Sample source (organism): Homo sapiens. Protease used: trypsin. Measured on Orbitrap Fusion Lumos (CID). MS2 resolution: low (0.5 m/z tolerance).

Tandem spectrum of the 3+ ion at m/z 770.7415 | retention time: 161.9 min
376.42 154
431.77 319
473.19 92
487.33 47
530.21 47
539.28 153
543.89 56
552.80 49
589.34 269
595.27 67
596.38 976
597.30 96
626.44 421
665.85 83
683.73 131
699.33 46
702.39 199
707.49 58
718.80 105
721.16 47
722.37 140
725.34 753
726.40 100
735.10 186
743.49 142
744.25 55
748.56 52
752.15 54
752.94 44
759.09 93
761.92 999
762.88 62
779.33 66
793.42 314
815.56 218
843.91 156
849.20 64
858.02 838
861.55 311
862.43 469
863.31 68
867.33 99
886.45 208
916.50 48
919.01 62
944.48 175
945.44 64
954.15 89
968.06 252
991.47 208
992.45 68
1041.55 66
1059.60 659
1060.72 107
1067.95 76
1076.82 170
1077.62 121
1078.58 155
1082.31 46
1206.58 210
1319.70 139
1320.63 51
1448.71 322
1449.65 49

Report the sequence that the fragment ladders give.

Given a precursor m/z of 770.7415 and a charge of 3+, the neutral mass equals 2309.203 Da.

Stepping through the y ions from the C-terminus, beginning from water plus a proton (19.018):
y1 376.42: +357.40 = K(+229.16)
y2 539.28: +162.86 = Y
y3 596.38: +57.10 = G
y4 725.34: +128.96 = E
y5 862.43: +137.09 = H
y6 991.47: +129.04 = E
Delta (MH+ - last y): 1318.74 = a stretch that the mass alone does not identify

b ladder, read from the N-terminal end, beginning with a proton (1.007):
b(n) 589.34: +588.33 = a stretch that the mass alone does not identify
b(n) 702.39: +113.05 = L/I
b(n) 815.56: +113.17 = L/I
b(n) 944.48: +128.92 = E
b(n) 1059.60: +115.12 = D
b(n) 1206.58: +146.98 = F
b(n) 1319.70: +113.12 = L/I
b(n) 1448.71: +129.01 = E

Result: [gap 588.33]LLEDFLEHEGYK(tmt), incomplete where a mass is shown. Any L could be I.

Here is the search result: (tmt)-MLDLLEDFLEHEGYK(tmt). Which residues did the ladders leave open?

(tmt)-MLD weighs 588.314, for the gap of 588.33.
Calculated mass 2309.202 Da; observed 2309.203 Da.

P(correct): 99%
Labelled peaks: 376.42: y(1) | 431.77: y(5)++ | 530.21: b(7)++ | 539.28: y(2) | 543.89: y(7)-H2O++ | 552.80: y(7)++ | 589.34: b(3) | 596.38: y(3) | 597.30: y(3) M+1 | 626.44: y(8)++ | 683.73: y(9)++ | 702.39: b(4) | 725.34: y(4) | 726.40: y(4) M+1 | 748.56: y(10)++ | 793.42: b(11)++ | 815.56: b(5) | 858.02: b(12)++ | 861.55: y(12)++ | 862.43: y(5) | 863.31: y(5) M+1 | 886.45: b(13)++ | 916.50: a(6) | 919.01: y(13)++ | 944.48: b(6) | 945.44: b(6) M+1 | 968.06: b(14)++ | 991.47: y(6) | 992.45: y(6) M+1 | 1041.55: b(7)-H2O | 1059.60: b(7) | 1060.72: b(7) M+1 | 1206.58: b(8) | 1319.70: b(9) | 1320.63: b(9) M+1 | 1448.71: b(10) | 1449.65: b(10) M+1